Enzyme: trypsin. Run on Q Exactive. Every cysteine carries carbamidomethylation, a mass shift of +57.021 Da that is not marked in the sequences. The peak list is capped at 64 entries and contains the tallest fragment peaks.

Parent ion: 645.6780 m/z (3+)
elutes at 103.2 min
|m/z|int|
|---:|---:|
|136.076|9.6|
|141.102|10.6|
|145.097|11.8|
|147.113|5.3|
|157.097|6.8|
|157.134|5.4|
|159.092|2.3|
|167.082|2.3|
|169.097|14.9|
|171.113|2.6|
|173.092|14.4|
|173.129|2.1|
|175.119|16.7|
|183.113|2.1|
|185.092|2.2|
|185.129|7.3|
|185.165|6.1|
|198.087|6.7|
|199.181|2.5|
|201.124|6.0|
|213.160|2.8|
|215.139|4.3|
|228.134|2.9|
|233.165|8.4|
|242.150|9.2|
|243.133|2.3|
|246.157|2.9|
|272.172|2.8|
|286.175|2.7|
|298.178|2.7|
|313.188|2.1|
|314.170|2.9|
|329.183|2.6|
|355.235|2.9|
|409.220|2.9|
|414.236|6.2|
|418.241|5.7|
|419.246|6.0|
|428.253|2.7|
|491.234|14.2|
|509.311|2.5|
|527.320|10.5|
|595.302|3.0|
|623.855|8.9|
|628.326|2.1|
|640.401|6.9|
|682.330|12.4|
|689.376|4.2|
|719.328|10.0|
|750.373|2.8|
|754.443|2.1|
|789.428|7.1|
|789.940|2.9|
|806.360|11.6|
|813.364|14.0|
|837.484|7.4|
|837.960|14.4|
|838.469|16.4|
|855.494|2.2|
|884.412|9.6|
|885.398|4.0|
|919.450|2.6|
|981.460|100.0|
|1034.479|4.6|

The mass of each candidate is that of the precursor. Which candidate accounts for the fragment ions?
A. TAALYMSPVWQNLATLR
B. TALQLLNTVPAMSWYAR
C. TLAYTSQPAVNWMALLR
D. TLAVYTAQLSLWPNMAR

B, peptide TALQLLNTVPAMSWYAR. In terms of matched b and y ions, the counts are 2 for A, 16 for B, 4 for C and 5 for D.

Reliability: 99%
Fragment matches: [(981.460, "y8"), (175.119, "y1"), (838.469, "b8-NH3"), (169.097, "int(PA)"), (173.092, "b2"), (491.234, "y8++"), (813.364, "y6"), (682.330, "y5"), (145.097, "a2"), (141.102, "int(PA-CO)"), (527.320, "b5"), (884.412, "y7"), (136.076, "imm Y"), (242.150, "int(LQ)"), (837.484, "b8-H2O"), (185.129, "int(AL)"), (640.401, "b6"), (414.236, "b4"), (201.124, "int(TV)"), (157.134, "int(AL-CO)"), (595.302, "y4"), (228.134, "int(LN)"), (246.157, "y2"), (409.220, "y3"), (355.235, "int(LQL)"), (298.178, "int(TVP)"), (428.253, "int(LNTV)"), (286.175, "b3"), (329.183, "int(LNT)"), (509.311, "b5-H2O"), (159.092, "imm W"), (855.494, "b8"), (173.129, "int(TV-CO)"), (754.443, "b7"), (313.188, "int(ALQ)"), (183.113, "int(TV-H2O)")]
Likely interfering peptide: GVYDVLAALDLSGEDAATR, 3+, precursor 645.99. Ions: b2 157.097, y4 418.241, y7 719.328, y8 806.360, y9 919.450, y10 1034.479